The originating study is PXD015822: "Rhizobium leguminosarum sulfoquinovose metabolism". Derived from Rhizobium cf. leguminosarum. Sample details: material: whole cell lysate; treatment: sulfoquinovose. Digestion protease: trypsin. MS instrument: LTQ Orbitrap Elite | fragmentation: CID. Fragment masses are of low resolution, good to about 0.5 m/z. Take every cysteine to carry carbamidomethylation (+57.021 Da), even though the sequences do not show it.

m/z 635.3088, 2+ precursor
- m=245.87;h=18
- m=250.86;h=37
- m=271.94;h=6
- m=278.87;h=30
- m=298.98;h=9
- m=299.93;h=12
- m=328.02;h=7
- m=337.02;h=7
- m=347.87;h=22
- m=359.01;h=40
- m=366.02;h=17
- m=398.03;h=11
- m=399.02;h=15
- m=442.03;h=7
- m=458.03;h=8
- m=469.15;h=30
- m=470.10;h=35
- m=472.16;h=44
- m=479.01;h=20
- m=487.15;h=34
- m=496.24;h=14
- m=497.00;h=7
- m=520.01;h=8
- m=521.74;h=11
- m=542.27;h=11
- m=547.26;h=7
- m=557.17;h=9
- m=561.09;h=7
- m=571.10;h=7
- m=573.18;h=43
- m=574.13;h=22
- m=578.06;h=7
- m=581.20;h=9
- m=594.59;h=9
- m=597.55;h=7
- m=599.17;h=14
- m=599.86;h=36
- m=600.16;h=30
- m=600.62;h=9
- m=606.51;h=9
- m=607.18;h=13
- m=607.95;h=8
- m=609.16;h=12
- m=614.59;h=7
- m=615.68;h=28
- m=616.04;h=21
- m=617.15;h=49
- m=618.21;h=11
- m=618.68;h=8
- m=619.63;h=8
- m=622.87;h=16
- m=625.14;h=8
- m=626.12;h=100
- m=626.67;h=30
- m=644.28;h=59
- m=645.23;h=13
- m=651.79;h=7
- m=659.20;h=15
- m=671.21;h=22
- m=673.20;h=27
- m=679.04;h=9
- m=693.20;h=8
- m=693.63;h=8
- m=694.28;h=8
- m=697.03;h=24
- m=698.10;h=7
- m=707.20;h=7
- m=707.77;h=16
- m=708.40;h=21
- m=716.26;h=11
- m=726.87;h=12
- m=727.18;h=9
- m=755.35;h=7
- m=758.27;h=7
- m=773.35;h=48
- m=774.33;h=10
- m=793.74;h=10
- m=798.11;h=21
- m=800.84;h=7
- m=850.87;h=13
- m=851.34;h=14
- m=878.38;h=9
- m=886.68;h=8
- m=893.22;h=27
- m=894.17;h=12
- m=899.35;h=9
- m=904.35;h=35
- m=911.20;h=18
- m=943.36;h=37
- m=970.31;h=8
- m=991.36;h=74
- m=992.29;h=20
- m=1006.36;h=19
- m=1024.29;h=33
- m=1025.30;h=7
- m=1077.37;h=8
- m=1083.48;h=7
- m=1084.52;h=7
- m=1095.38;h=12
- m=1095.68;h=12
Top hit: DYSMEATILAR
Confidence in the match: 0.99
Alternatives: none found
Molecular formula: C54H88N14O19S
Monoisotopic mass: 1268.6071 Da
Mass error: -3.2 ppm
Precursor neutral mass: 1268.603 Da
What each peak is:
245.87 y2
250.86 a2
278.87 b2
359.01 y3
366.02 b3
472.16 y4
479.01 b4-H2O
496.24 y9^2+
497.00 b4
573.18 y5
574.13 y5 isotope
626.12 parent-H2O^2+
644.28 y6
645.23 y6 isotope
679.04 b6-H2O
697.03 b6
698.10 b6 isotope
755.35 y7-H2O
773.35 y7
774.33 y7 isotope
798.11 b7
893.22 b8-H2O
894.17 b8-H2O isotope
904.35 y8
911.20 b8
991.36 y9
992.29 y9 isotope
1006.36 b9-H2O
1024.29 b9
1025.30 b9 isotope
1077.37 b10-H2O
1095.38 b10